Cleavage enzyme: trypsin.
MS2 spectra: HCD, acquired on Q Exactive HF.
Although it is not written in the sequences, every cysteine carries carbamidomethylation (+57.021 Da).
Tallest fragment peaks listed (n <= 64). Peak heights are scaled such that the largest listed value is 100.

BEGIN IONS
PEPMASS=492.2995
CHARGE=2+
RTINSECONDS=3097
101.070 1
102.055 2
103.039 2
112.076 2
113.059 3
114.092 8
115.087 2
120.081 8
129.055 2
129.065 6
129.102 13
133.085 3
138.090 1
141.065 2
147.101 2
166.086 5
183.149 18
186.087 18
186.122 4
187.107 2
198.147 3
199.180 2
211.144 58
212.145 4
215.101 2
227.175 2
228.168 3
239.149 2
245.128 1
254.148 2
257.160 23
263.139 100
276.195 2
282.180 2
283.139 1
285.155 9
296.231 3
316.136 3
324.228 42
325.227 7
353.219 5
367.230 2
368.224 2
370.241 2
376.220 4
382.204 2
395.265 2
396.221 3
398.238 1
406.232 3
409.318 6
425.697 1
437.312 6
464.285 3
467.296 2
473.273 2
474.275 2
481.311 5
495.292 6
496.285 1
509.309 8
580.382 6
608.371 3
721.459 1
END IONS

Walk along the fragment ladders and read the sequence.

The neutral mass calculated from the precursor m/z 492.2995 and charge 2+ is 982.584 Da.

The y ladder begins at 19.018 (water plus a proton) and is read from the C-terminus:
y1 166.086: +147.068 = F
y2 263.139: +97.053 = P
y3 376.220: +113.081 = L/I
What remains between the final y ion and the whole peptide (MH+)? 607.37 = an unread stretch

Series: b; read from: N-terminus; start: a proton (1.007):
b(n) 129.065: +128.058 = possibly Q, or A + G (order not shown)
b(n) 186.087: +57.022 = G
b(n) 285.155: +99.068 = V
b(n) 382.204: +97.049 = P
b(n) 495.292: +113.088 = L/I
b(n) 608.371: +113.079 = L/I
b(n) 721.459: +113.088 = L/I
The whole peptide (MH+ - H2O) lies 244.12 above the last b ion, matching possibly F + P, or L/I + M (order not shown)

Combined: [128.058 Da]GVPLLLPF. These steps give only the mass of each gap. L = Leu or Ile.

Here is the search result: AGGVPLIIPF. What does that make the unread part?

128.058: AG, 128.059 by calculation
Total: 982.585 Da calculated, 982.584 Da from the precursor.

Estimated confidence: high, 99%
Matched peaks: 101.070: a2, 120.081: imm. F, 129.065: b2, 166.086: y1, 186.087: b3, 245.128: y2-H2O, 254.148: GVP internal, 257.160: a4, 263.139: y2, 285.155: b4, 324.228: PLI internal, 367.230: GVPL internal, 376.220: y3, 382.204: b5, 437.312: PLII internal, 467.296: a6, 495.292: b6, 580.382: a7, 608.371: b7, 721.459: b8